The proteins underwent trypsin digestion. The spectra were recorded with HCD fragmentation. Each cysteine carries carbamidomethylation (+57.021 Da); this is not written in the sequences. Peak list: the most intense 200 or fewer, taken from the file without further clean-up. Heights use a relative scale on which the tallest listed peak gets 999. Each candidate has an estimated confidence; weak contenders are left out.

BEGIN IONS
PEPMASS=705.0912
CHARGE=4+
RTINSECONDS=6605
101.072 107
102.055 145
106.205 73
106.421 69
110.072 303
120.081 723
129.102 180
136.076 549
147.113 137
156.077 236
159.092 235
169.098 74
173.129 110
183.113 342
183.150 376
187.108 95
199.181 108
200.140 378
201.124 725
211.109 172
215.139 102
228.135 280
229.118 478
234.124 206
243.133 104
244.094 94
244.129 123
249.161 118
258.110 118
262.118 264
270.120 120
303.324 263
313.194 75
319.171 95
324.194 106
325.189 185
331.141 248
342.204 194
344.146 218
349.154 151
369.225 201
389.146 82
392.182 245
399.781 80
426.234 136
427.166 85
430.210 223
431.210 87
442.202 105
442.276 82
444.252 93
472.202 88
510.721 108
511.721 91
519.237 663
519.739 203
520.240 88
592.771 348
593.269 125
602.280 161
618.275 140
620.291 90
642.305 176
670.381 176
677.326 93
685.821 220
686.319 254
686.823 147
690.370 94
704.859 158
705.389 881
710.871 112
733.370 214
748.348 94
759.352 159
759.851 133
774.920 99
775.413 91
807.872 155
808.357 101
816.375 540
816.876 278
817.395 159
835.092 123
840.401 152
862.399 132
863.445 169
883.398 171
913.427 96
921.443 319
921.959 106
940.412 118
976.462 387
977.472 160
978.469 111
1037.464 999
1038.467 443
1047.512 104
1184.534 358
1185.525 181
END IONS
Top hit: EVLYDLENPINFSVFPGHQGGPHNH
Match confidence: 99%
Modifications: none
Monoisotopic mass: 2816.3307 Da
Intensity explained: 65%
Bonds covered: 16 of 24
Precursor neutral mass: 2816.336 Da
Termini: one end was not made by the enzyme
Order not fixed by the main ion series: E1-V2, Y4-D5, E7-N8, P9-I10, H18-Q19, G20-H23
Labelled peaks: 101.07 Q immonium, 102.06 a(1), 110.07 H immonium, 120.08 F immonium, 136.08 Y immonium, 156.08 y(1), 169.10 int(SV-H2O), 187.11 int(SV), 200.14 int(IN-CO), 201.12 a(2), 211.11 b(2)-H2O, 215.14 int(LE-CO), 228.14 int(IN), 229.12 b(2), 234.12 int(NF-CO), 243.13 int(LE), 244.09 int(EN), 262.12 int(NF), 270.12 y(2), 324.19 b(3)-H2O, 325.19 int(NPI), 342.20 b(3), 392.18 int(LYD), 442.20 y(8)^2, 472.20 int(DLEN), 510.72 y(10)-NH3^2, 519.24 y(10)^2, 519.74 y(10)^2+i, 520.24 y(10)^2+2i, 592.77 y(11)^2, 593.27 y(11)^2+i, 602.28 b(5)-H2O, 618.28 y(6), 620.29 b(5), 642.31 y(12)^2, 685.82 y(13)^2, 686.32 y(13)^2+i, 686.82 y(13)^2+2i, 733.37 b(6), 759.35 y(14)^2, 759.85 y(14)^2+i, 807.87 y(15)-NH3^2, 816.38 y(15)^2, 816.88 y(15)^2+i, 883.40 y(8), 921.44 y(17)^2, 940.41 y(9), 976.46 b(8), 977.47 b(8)+i, 978.47 b(8)+2i, 1037.46 y(10), 1038.47 y(10)+i, 1184.53 y(11)